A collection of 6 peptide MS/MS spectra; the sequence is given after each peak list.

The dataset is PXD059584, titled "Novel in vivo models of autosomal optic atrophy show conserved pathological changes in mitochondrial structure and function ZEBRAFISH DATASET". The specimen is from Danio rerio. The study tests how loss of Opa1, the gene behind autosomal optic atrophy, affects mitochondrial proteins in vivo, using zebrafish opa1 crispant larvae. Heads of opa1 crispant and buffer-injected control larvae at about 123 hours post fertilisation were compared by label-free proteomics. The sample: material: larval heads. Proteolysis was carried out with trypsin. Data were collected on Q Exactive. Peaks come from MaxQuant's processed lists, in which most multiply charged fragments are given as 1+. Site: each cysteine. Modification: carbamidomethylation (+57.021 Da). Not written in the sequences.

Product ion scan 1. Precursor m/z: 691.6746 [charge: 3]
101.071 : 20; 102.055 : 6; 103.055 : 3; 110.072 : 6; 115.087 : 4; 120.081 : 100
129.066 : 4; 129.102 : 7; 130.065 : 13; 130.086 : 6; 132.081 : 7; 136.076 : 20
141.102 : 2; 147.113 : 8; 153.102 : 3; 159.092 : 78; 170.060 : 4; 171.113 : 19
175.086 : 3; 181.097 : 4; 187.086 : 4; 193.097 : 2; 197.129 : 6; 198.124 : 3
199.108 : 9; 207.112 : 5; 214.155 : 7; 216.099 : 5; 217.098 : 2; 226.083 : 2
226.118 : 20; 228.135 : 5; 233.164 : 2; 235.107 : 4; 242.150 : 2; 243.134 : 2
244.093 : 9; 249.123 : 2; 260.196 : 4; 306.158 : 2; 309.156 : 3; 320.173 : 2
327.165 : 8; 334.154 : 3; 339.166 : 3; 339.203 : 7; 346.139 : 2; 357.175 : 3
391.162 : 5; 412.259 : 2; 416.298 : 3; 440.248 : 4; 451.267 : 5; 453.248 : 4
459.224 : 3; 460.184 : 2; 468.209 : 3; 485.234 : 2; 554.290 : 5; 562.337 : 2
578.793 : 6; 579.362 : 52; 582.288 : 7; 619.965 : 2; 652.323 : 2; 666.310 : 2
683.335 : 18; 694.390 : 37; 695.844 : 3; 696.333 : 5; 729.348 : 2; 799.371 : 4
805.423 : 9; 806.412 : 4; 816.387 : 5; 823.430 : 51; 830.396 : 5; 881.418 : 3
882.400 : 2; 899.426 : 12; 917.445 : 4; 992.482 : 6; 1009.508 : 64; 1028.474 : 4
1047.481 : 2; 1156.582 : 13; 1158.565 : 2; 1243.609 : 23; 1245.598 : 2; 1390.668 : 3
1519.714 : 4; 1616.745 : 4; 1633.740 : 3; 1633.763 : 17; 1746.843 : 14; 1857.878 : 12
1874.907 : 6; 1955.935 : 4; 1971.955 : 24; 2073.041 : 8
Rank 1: TPQINEFSFWEDYRLK (confident, 99%)
Assignments: immonium Q 101.071 | immonium E 102.055 | immonium F 120.081 | y1-H2O 129.102 | y1-NH3 130.086 | immonium Y 136.076 | y1 147.113 | immonium W 159.092 | a2 171.113 | b2-H2O 181.097 | int PQ-CO 198.124 | b2 199.108 | int FS-CO 207.112 | int QI-CO 214.155 | int NE-CO 216.099 | int FS-H2O 217.098 | int NE-H2O 226.083 | int PQ 226.118 | int IN 228.135 | int FS 235.107 | int QI 242.150 | int NE 244.093 | y2 260.196 | int FW-CO 306.158 | b3-H2O 309.156 | int YR 320.173 | b3 327.165 | int FW 334.154 | int INE-H2O 339.166 | int PQI 339.203 | int INE 357.175 | int NEF 391.162 | y3 416.298 | b4 440.248 | int PQIN 453.248 | int QINE 485.234 | b5 554.290 | y4-NH3 562.337 | y8²⁺ 578.793 | y4 579.362 | int PQINE 582.288 | b6-NH3 666.310 | b6 683.335 | y5 694.390 | y10²⁺ 695.844 | y6-H2O 805.423 | y6-NH3 806.412 | y6 823.430 | b7 830.396 | b8-H2O 899.426 | b8 917.445 | y7-NH3 992.482 | y7 1009.508 | b9-NH3 1047.481 | y8 1156.582 | y9 1243.609 | y10 1390.668 | y11 1519.714 | y12-NH3 1616.745 | y12 1633.763 | y13 1746.843 | y14-NH3 1857.878 | y14 1874.907 | y15 1971.955

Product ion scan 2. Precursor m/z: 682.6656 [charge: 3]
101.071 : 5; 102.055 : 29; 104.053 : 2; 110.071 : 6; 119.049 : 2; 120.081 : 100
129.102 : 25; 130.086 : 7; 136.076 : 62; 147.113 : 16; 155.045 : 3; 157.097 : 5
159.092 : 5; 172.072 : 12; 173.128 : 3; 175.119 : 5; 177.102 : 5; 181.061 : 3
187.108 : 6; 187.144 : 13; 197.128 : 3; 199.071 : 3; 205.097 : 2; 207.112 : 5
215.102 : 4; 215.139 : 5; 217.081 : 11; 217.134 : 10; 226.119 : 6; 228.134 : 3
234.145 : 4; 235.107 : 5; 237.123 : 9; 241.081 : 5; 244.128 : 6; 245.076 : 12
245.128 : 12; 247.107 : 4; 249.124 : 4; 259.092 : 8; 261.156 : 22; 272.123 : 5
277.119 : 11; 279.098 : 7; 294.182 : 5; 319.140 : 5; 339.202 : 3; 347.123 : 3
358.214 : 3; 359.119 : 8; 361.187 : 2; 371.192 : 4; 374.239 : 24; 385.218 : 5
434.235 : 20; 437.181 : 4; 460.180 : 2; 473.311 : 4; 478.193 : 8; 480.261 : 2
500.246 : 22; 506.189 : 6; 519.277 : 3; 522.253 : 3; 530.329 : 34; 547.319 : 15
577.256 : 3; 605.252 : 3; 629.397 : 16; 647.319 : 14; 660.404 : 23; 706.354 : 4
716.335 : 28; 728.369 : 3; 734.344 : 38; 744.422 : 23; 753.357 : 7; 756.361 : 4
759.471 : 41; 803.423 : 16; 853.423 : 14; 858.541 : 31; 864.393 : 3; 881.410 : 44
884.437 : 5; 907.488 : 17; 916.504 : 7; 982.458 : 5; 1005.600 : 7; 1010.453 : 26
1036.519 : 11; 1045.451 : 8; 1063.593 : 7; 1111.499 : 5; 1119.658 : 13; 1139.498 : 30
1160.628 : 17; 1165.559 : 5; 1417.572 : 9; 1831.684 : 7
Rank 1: RLDDFSFEEYDVGVLNK (confident, 99%)
Assignments: immonium E 102.055 | immonium F 120.081 | y1-H2O 129.102 | y1-NH3 130.086 | immonium Y 136.076 | y1 147.113 | int VG 157.097 | int DV-CO 187.108 | int FS-CO 207.112 | int DV 215.102 | int LN 228.134 | int FS 235.107 | int EE-H2O 241.081 | y2-NH3 244.128 | int FE-CO 249.124 | int EE 259.092 | y2 261.156 | int DVG 272.123 | int FE 277.119 | int YD 279.098 | int DVGV 371.192 | y3 374.239 | b3 385.218 | y4 473.311 | b4 500.246 | y5 530.329 | y6 629.397 | b5 647.319 | a6 706.354 | b6-H2O 716.335 | b6 734.344 | y7 744.422 | a7 853.423 | b7-NH3 864.393 | b7 881.410 | y8 907.488 | a8 982.458 | b8 1010.453 | y9 1036.519 | a9 1111.499 | b9 1139.498 | y10 1165.559 | b11 1417.572

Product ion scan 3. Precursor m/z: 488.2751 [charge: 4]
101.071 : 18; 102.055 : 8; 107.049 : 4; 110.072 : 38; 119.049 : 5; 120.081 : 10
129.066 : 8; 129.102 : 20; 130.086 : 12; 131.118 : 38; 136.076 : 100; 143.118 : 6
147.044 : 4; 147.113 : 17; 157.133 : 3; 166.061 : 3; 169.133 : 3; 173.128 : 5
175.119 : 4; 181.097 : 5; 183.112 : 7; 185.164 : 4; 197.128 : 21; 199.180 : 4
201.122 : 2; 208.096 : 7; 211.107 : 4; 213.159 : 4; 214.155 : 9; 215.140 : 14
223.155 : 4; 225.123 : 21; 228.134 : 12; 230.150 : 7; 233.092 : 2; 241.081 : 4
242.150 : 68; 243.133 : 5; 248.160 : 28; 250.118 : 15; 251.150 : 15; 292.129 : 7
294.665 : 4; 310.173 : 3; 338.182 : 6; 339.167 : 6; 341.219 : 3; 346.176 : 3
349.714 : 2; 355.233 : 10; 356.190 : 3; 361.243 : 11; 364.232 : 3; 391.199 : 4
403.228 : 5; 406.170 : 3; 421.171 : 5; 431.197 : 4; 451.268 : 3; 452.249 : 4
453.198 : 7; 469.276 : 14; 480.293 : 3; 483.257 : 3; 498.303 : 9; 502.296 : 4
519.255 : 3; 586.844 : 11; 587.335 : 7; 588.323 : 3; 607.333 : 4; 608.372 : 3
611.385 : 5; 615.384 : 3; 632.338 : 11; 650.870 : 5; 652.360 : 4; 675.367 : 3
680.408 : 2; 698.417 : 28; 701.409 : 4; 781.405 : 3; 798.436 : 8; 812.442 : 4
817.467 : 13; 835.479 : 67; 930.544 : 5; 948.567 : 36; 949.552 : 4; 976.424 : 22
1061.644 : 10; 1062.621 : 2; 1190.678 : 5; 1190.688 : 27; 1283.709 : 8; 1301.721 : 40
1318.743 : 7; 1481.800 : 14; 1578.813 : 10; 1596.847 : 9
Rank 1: LQINYQEILHSIHLTK (confident, 99%)
Assignments: immonium Q 101.071 | immonium E 102.055 | immonium H 110.072 | y1-H2O 129.102 | y1-NH3 130.086 | immonium Y 136.076 | y1 147.113 | int SI-CO 173.128 | int SI-H2O 183.112 | int LT-H2O 197.128 | int SI 201.122 | a2 214.155 | int LT 215.140 | int LH-CO 223.155 | b2-NH3 225.123 | int IN 228.134 | y2-H2O 230.150 | b2 242.150 | int EI 243.133 | y2 248.160 | int LH 251.150 | int YQ 292.129 | int LHS 338.182 | y6²⁺ 349.714 | b3 355.233 | int QIN 356.190 | y3 361.243 | int ILH 364.232 | int INY 391.199 | int NYQ 406.170 | int YQE 421.171 | b4-H2O 451.268 | b4-NH3 452.249 | b4 469.276 | y4-H2O 480.293 | y4 498.303 | int QINY 519.255 | y10-H2O²⁺ 586.844 | y10-NH3²⁺ 587.335 | y5 611.385 | b5 632.338 | y11-H2O²⁺ 650.870 | y6-H2O 680.408 | y6 698.417 | y13²⁺ 798.436 | y7-H2O 817.467 | y7 835.479 | y8-H2O 930.544 | y8 948.567 | y9 1061.644 | y10 1190.688 | y11-NH3 1301.721 | y11 1318.743 | y12 1481.800 | y13-NH3 1578.813

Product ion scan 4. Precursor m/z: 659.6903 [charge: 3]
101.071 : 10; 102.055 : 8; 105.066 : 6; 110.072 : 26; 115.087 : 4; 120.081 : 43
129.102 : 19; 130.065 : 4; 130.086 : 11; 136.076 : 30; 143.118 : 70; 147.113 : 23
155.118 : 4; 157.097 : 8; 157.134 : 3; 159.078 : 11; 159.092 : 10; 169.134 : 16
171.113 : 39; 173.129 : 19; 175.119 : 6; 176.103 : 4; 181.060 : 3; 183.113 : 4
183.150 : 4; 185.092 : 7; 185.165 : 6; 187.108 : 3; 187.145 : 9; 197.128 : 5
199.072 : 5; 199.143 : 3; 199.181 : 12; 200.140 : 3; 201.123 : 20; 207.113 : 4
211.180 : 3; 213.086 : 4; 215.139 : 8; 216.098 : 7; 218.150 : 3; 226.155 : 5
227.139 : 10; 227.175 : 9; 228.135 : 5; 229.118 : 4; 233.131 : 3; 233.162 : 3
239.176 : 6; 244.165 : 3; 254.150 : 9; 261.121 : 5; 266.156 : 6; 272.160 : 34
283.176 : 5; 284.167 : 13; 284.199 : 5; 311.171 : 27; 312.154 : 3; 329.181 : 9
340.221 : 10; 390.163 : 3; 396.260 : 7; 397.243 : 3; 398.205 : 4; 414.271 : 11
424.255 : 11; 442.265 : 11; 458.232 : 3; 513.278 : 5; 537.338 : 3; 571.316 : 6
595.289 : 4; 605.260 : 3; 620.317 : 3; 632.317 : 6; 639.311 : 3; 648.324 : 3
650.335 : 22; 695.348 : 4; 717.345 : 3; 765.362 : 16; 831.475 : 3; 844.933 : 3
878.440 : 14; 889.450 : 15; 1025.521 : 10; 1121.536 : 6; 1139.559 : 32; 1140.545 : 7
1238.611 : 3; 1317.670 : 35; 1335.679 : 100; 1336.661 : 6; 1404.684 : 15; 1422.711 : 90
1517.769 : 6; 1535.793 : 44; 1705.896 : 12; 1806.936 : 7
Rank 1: GLTGLLSPVNFLDHTQHK (confident, 99%)
Assignments: immonium Q 101.071 | immonium H 110.072 | immonium F 120.081 | y1-H2O 129.102 | y1-NH3 130.086 | a2 143.118 | y1 147.113 | int SP-CO 157.097 | int PV-CO 169.134 | b2 171.113 | int LS-CO 173.129 | int LS-H2O 183.113 | int SP 185.092 | int LT-CO 187.145 | int PV 197.128 | int LL-CO 199.181 | int LS 201.123 | int LT 215.139 | int LL 227.175 | int LD 229.118 | a3 244.165 | b3-H2O 254.150 | b3 272.160 | y2 284.167 | int GLL 284.199 | b4-H2O 311.171 | b4 329.181 | int LSPV 397.243 | int SPVN 398.205 | a5 414.271 | b5-H2O 424.255 | b5 442.265 | y4 513.278 | b6-H2O 537.338 | y5-H2O 632.317 | y5 650.335 | y6 765.362 | y15-NH3²⁺ 844.933 | y7 878.440 | y8 1025.521 | y9-H2O 1121.536 | y9 1139.559 | y10 1238.611 | y11-H2O 1317.670 | y11 1335.679 | y12-H2O 1404.684 | y12 1422.711 | y13-H2O 1517.769 | y13 1535.793 | y15 1705.896 | y16 1806.936

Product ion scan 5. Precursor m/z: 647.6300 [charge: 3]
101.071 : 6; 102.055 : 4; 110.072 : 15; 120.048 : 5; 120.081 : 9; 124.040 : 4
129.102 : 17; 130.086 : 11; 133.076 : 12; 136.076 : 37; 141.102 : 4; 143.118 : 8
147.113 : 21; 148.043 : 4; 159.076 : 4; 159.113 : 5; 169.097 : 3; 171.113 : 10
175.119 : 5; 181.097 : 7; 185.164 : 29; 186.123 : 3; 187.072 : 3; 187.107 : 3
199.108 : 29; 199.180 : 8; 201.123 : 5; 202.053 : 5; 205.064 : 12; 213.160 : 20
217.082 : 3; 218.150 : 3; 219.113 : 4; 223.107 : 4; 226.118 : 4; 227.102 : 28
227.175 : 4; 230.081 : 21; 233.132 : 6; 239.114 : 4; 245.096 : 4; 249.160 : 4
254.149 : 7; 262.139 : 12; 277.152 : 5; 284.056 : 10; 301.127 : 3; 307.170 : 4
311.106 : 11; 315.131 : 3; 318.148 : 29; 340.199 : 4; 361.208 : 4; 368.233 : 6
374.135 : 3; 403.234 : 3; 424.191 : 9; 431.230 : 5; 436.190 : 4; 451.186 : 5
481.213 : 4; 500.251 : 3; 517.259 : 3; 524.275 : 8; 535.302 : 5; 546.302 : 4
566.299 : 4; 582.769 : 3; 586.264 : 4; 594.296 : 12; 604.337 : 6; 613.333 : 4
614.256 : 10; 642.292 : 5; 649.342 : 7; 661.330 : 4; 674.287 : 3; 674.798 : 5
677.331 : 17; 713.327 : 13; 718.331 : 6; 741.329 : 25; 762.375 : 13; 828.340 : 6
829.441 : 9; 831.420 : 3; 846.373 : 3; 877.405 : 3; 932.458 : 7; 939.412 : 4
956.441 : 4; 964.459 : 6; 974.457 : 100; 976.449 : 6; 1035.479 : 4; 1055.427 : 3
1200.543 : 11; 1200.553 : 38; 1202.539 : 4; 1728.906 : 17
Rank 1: LGM(ox)LYM(ox)PEPDTHYVDK (confident, 99%)
Assignments: immonium E 102.055 | immonium H 110.072 | y1-H2O 129.102 | y1-NH3 130.086 | immonium Y 136.076 | a2 143.118 | y1 147.113 | b2 171.113 | b3-CH4SO 254.149 | y2 262.139 | b3 318.148 | y3 361.208 | int M(ox)PE 374.135 | a4 403.234 | int M(ox)LY 424.191 | b4 431.230 | int GM(ox)LY 481.213 | y4 524.275 | a5 566.299 | b5 594.296 | int PDTHY 614.256 | y5 661.330 | b6-CH4SO 677.331 | int PDTHYV 713.327 | b6 741.329 | y6 762.375 | y7 877.405 | y8-H2O 956.441 | y8 974.457 | y10 1200.553

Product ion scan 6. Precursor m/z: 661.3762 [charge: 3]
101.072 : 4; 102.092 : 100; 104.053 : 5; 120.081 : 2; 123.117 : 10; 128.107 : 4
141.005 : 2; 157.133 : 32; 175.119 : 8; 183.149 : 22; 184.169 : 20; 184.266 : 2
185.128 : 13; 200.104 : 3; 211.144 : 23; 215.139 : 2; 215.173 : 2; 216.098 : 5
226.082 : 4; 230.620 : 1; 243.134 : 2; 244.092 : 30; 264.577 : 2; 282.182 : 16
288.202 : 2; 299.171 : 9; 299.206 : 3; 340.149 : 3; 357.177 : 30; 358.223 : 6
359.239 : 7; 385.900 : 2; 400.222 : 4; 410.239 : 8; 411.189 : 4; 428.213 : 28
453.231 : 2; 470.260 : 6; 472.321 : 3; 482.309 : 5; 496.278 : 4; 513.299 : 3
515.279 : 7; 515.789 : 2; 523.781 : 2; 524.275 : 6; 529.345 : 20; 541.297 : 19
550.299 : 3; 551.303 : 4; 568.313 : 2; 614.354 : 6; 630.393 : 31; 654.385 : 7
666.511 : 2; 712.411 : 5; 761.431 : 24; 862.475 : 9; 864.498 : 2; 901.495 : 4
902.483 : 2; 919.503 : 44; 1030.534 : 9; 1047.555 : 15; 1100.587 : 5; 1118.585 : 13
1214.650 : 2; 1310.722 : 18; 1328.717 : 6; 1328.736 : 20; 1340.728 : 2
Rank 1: AINEIIPLAQGTMTGLAIR (confident, 99%)
Assignments: immonium Q 101.072 | immonium M 104.053 | a2 157.133 | y1 175.119 | int IP-CO 183.149 | b2 185.128 | int AQ 200.104 | int IP 211.144 | int EI-CO 215.139 | int NE-CO 216.098 | int NE-H2O 226.082 | int EI 243.134 | int NE 244.092 | int PLA 282.182 | y2 288.202 | b3 299.171 | int INE 357.177 | y3 359.239 | int PLAQ 410.239 | b4-NH3 411.189 | b4 428.213 | int INEI 470.260 | y4 472.321 | a5 513.299 | y10-H2O²⁺ 515.279 | y5 529.345 | b5 541.297 | y6 630.393 | b6 654.385 | y14-H2O²⁺ 712.411 | y7 761.431 | y8 862.475 | y9-H2O 901.495 | y9-NH3 902.483 | y9 919.503 | y10-NH3 1030.534 | y10 1047.555 | y11-H2O 1100.587 | y12-NH3 1214.650 | y13-H2O 1310.722 | y13 1328.736